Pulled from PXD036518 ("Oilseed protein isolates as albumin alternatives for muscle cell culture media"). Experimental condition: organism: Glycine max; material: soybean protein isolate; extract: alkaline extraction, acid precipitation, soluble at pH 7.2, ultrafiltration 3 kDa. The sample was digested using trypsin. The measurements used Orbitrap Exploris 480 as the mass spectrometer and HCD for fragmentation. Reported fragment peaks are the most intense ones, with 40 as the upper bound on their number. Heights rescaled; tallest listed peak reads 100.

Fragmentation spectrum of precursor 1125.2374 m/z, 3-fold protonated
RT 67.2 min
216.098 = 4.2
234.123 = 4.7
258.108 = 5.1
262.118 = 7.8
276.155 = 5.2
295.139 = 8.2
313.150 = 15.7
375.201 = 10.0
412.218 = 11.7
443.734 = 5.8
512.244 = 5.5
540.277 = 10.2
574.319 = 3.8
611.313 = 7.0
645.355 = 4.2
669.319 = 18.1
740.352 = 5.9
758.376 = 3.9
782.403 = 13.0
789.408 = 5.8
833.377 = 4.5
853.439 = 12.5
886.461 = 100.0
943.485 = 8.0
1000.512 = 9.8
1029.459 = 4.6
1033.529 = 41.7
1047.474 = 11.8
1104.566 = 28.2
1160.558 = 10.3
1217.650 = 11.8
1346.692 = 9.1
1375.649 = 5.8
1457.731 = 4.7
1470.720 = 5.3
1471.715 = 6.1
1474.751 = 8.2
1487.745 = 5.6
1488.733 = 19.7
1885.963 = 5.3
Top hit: NFLAGSQDN[+0.9840]VISQIPSQVQELAFPGSAQAVEK, highly likely
Molecular formula: C148H233N39O51 | Calculated mass: 3372.6838 Da | Precursor error: +2.0 ppm | Intensity explained: 88% | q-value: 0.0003
Explained peaks: internal SQ 216.098, a2 234.123, internal QE 258.108, b2 262.118, y2 276.155, internal PSQ-H2O 295.139, internal PSQ 313.150, b3 375.201, internal PSQV 412.218, y9++ 443.734, internal PGSAQA 512.244, internal PSQVQ 540.277, y5 574.319, y6 645.355, internal PSQVQE 669.319, y8 789.408, b8 833.377, y9 886.461, y18++ 943.485, b10-H2O 1029.459, y10 1033.529, b10 1047.474, y11 1104.566, b11 1160.558, y12 1217.650, y13 1346.692, b13 1375.649, y14-NH3 1457.731, b14-H2O 1470.720, b14-NH3 1471.715, y14 1474.751, b14 1488.733, y18 1885.963